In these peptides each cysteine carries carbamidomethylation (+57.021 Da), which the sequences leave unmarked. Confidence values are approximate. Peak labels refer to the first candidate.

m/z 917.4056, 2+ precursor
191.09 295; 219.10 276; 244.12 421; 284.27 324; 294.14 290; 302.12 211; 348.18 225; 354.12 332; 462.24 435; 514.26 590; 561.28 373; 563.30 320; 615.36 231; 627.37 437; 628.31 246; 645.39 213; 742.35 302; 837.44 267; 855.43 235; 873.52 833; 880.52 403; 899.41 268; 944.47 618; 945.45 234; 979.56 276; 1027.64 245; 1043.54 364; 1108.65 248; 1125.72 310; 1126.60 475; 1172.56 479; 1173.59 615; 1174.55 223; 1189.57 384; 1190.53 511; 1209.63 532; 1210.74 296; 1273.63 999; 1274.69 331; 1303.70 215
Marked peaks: y2 +M(ox)K = 294.14, y4 +GY = 514.26, y5 +L = 627.37, y6 +D = 742.35, y7 +M = 873.52, y8 +A = 944.47, y9 +V = 1043.54, y10 +E = 1172.56, y11 +T = 1273.63, b2 +SM = 219.10, b3 +E = 348.18, b4 +N = 462.24, b5 +V = 561.28, y7-H2O = 855.43, b6-NH3 = 645.39, b11-H2O = 1189.57, b11-NH3 = 1190.53, b12-NH3 = 1303.70, a2 = 191.09, y8 iso1 = 945.45, y11 iso1 = 1274.69
Candidate sequences:
* SMENVTEVAMDLGYM(ox)K, probability 99%
PTMs: oxidation on M15; Monoisotopic mass: 1832.7995 Da; Error: -1.5 ppm; Matched intensity: 58%; Bond coverage: 12 of 15

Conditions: Experimental condition: organism: enrichment culture (Acetobacterium wieringae and Comamonas sp.); material: cells; medium: H2/bicarbonate minimal medium; treatment: isoprene; time: 10 days. Cleavage enzyme: trypsin. Note that the data were acquired on Orbitrap Fusion Lumos with HCD fragmentation. Expect fragment mass errors of up to 0.5 m/z.